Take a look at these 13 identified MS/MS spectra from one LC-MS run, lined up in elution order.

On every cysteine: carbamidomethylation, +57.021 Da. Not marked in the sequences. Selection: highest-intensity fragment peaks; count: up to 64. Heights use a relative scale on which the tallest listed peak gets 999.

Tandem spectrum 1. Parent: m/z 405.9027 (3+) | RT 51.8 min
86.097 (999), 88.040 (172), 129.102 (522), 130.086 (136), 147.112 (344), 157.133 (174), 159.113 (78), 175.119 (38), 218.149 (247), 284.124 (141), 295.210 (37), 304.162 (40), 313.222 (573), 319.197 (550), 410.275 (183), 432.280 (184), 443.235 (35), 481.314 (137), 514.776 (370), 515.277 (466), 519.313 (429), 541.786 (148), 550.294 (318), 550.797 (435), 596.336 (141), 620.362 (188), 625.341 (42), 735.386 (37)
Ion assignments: 147.11 y1 +K | 218.15 y2 +A | 319.20 y3 +T | 432.28 y4 +I | 519.31 y5 +S | 620.36 y6 +T | 735.39 y7 +D | 313.22 b3 +KAL | 410.28 b4 +P | 481.31 b5 +A | 596.34 b6 +D | 129.10 y1-H2O | 130.09 y1-NH3 | 443.24 y9-H2O 2+ | 295.21 b3-H2O | 284.12 internal-PAD | 86.10 immonium L/I | 88.04 immonium D
Ranked matches:
1. KALPADTSITAK (99%)
PTMs: none; Protein: Organic hydroperoxide resistance protein (ohr, Q88LR9)

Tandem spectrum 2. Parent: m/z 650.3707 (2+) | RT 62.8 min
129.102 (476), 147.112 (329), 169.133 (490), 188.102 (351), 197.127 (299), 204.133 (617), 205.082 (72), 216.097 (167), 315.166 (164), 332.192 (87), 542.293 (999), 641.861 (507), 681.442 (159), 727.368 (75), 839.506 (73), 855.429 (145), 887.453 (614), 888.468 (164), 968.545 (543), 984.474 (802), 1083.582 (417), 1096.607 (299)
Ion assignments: 147.11 y1 +K | 204.13 y2 +G | 332.19 y3 +Q | 681.44 b6 | 839.51 b8 +SA | 968.55 b9 +E | 1096.61 b10 +Q | 129.10 y1-H2O | 315.17 y3-NH3 | 641.86 parent-NH3 2+
Ranked matches:
1. RIAQVLSAEQGK (90%)
PTMs: none; Protein: methylmalonate-semialdehyde dehydrogenase (CoA acylating) (mmsA-II, Q88E01)

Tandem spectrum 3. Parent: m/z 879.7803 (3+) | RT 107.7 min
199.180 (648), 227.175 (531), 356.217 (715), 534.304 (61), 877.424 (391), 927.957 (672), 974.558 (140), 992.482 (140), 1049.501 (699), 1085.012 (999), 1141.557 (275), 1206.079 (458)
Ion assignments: 877.42 y18 2+ | 927.96 y19 2+ +T | 992.48 y20 2+ +E | 1049.50 y21 2+ +N | 1085.01 y22 2+ +A | 1141.56 y23 2+ +I | 1206.08 y24 2+ +E | 227.18 b2 +LI | 356.22 b3 +E | 199.18 a2
Ranked matches:
1. LIEIANETGADAISHGATGKGNDQVR (90%)
PTMs: none; Protein: Argininosuccinate synthase (argG, P59604)

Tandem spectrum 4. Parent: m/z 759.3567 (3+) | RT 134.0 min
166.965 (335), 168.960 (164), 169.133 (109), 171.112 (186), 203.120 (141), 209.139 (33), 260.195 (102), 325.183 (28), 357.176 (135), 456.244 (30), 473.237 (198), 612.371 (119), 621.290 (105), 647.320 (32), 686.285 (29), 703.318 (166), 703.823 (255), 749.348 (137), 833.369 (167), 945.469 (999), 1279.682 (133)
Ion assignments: 260.20 y2 +LK | 621.29 y5 +MDD | 749.35 y6 +Q | 945.47 y8 +PV | 473.24 y8 2+ | 171.11 b2 +AV | 357.18 b4 +AD | 456.24 b5 +V | 325.18 internal-QPV
Ranked matches:
1. AVADVTMTNQDGQPVQMDDLK (90%)
PTMs: none; Protein: Electron transport protein SCO1/SenC (PP_0111, Q88RL8)

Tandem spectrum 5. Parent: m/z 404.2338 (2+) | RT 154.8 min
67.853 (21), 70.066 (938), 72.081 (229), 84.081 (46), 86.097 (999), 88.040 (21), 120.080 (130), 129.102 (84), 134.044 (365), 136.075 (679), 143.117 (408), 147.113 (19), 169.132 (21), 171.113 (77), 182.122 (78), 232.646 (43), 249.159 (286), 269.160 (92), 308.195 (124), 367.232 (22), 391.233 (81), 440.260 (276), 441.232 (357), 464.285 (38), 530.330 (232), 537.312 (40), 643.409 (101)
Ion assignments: 134.04 y1 +D | 441.23 y4 +PPL | 171.11 b2 +GL | 367.23 b4 +PV | 464.29 b5 +P | 143.12 a2 | 308.20 internal-PPL | 391.23 internal-PVPP | 70.07 immonium P | 72.08 immonium V | 86.10 immonium L/I | 88.04 immonium D
Ranked matches:
1. GLPVPPLD (95%)
PTMs: none; Protein: Queuine tRNA-ribosyltransferase (tgt, Q88PL7)

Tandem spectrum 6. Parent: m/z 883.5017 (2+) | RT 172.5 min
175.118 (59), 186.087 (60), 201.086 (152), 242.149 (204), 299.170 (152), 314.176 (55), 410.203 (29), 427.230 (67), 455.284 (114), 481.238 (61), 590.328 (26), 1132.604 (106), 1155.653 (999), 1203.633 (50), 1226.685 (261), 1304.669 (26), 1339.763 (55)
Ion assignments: 590.33 y6 | 1155.65 y12 | 1226.69 y13 +A | 1339.76 y14 +L | 242.15 b2 +LQ | 299.17 b3 +G | 427.23 b4 +Q | 410.20 b4-NH3 | 186.09 internal-QG
Ranked matches:
1. LQGQLAPGAQVIAGAMIK (90%)
PTMs: none; Protein: Ribosomal RNA large subunit methyltransferase G (rlmG, Q88E20)

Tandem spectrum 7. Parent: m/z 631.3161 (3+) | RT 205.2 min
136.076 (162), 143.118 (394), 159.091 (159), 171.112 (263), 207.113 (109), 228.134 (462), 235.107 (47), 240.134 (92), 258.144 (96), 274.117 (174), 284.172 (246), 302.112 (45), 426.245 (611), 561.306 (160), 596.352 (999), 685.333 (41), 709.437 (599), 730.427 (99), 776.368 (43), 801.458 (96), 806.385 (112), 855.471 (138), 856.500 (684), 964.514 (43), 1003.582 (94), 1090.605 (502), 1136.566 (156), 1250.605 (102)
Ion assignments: 284.17 y2 +HK | 730.43 y6 | 801.46 y7 +A | 964.51 y8 +Y | 1136.57 y10 +GD | 1250.61 y11 +N | 776.37 y13 2+ +DW | 228.13 b3 +GGL | 136.08 immonium Y | 159.09 immonium W
Ranked matches:
1. GGLIDWNGDYASFLVHK (99%)
PTMs: none; Protein: ATP-binding protein Uup (uup, Q88L06)

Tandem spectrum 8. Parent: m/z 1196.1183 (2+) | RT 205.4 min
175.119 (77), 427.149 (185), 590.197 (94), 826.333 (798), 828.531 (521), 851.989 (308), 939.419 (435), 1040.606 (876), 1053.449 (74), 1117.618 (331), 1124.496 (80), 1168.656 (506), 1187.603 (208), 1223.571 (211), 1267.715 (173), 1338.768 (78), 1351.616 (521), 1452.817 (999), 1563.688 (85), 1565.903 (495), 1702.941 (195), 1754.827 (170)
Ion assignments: 175.12 y1 +R | 828.53 y8 | 1040.61 y10 +PD | 1168.66 y11 +Q | 1267.72 y12 +V | 1338.77 y13 +A | 1452.82 y14 +N | 1565.90 y15 +I | 1702.94 y16 +H | 851.99 y16 2+ | 427.15 b4 | 826.33 b7 +YVH | 939.42 b8 +I | 1053.45 b9 +N | 1124.50 b10 +A | 1223.57 b11 +V | 1351.62 b12 +Q | 1563.69 b14 +PD | 1187.60 parent-NH3 2+
Ranked matches:
1. (-17.03)-QGEEYVHINAVQPDGLLLGVTR (90%)
PTMs: cyclisation to pyroglutamate on the N-terminus; Protein: LPS export ABC transporter permease LptG (PP_0983, Q88P70)

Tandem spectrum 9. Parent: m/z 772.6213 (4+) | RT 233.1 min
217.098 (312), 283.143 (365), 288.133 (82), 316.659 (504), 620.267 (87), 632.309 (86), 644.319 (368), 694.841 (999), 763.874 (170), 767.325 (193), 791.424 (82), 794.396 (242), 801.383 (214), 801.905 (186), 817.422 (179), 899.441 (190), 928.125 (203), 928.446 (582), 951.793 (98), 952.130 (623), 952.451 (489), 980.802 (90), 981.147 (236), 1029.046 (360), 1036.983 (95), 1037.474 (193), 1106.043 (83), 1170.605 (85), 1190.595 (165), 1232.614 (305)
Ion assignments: 632.31 y5 | 316.66 y5 2+ | 644.32 y12 2+ | 694.84 y13 2+ +T | 1190.60 y22 2+ | 928.13 y26 3+ | 951.79 y27 3+ +A | 980.80 y28 3+ +S | 217.10 b2-H2O | 288.13 b3-H2O
Ranked matches:
1. FSASDAEGLAKDFFNVTGTATPLDGERDR (90%)
PTMs: none; Protein: Aminotransferase (PP_3361, Q88HJ5)

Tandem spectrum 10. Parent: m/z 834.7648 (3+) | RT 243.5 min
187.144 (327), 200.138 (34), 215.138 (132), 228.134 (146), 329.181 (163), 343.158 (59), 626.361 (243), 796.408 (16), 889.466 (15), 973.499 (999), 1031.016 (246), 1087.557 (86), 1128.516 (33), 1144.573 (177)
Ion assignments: 796.41 y14 2+ | 889.47 y16 2+ +SV | 973.50 y18 2+ +PA | 1031.02 y19 2+ +D | 1087.56 y20 2+ +L | 1144.57 y21 2+ +N | 215.14 b2 +TL | 329.18 b3 +N | 187.14 a2 | 200.14 internal-LN-CO | 228.13 internal-LN | 343.16 internal-NLD
Ranked matches:
1. TLNLDPASVLFVGDDLRDIESGR (90%)
PTMs: none; Protein: N-acetylmuramic acid 6-phosphate phosphatase (mupP, Q88M11)

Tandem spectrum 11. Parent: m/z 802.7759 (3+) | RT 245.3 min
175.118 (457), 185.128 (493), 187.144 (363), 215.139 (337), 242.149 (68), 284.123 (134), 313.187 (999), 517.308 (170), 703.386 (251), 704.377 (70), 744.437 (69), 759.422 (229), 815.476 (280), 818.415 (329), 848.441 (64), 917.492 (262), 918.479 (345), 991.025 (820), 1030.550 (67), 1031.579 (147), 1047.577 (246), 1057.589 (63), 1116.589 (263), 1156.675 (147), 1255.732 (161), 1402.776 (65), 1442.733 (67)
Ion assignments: 175.12 y1 +R | 517.31 y5 | 744.44 y7 +NL | 815.48 y8 +A | 1057.59 y10 +EL | 1156.68 y11 +V | 1255.73 y12 +V | 991.03 y18 2+ | 1047.58 y19 2+ +L | 185.13 b2 +AI | 313.19 b3 +Q | 1116.59 b21 2+ | 242.15 internal-IQ
Ranked matches:
1. AIQLPDTQHFVVELANLGVSVR (90%)
PTMs: none; Protein: Metal ABC transporter ATPase (PP_4933, Q88D94)

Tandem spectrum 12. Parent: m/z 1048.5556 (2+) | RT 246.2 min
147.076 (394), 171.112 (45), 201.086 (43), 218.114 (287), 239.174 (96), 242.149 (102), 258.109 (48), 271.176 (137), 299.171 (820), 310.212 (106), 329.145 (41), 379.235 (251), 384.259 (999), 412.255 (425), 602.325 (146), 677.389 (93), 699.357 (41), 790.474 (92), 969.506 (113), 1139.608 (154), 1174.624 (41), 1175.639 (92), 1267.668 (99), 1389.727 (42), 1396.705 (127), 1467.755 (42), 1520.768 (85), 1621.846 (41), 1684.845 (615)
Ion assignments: 147.08 y1 +Q | 218.11 y2 +A | 1684.85 y17 | 171.11 b2 +GL | 242.15 b3 +A | 299.17 b4 +G | 412.26 b5 +I | 677.39 b8 +PPA | 790.47 b9 +I | 201.09 y2-NH3 | 271.18 a4 | 384.26 a5 | 258.11 internal-QE | 329.15 internal-QEA | 379.24 internal-IPPA
Ranked matches:
1. GLAGIPPAIFGASVEGLQEAAQ (90%)
PTMs: none; Protein: NADH-quinone oxidoreductase subunit G (nuoG, Q88FH2)

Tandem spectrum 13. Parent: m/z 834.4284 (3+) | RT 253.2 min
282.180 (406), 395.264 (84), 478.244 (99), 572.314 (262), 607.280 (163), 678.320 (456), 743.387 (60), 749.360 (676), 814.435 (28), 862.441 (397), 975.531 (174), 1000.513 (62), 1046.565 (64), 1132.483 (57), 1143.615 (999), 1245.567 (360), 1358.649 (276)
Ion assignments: 478.24 y4 | 607.28 y5 +E | 678.32 y6 +A | 749.36 y7 +A | 862.44 y8 +L | 975.53 y9 +L | 1046.57 y10 +A | 1143.62 y11 +P | 572.31 y11 2+ | 1132.48 b11 | 1245.57 b12 +L | 1358.65 b13 +I | 282.18 internal-IPA | 395.26 internal-LIPA
Ranked matches:
1. DGSVWATDKDGLIPALLAAEMTAR (90%)
PTMs: none; Protein: Phosphoglucomutase (pgm, Q88GY7)

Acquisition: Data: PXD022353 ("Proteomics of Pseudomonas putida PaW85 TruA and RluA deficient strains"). organism=Pseudomonas putida KT2440. Experimental condition: strain: PaW85 (KT2440 isogenic); material: whole cells; genotype: rluA deletion; medium: M9 glucose + casamino acids; time: mid-log phase. Protease for the digest: trypsin. Measured on LTQ Orbitrap XL.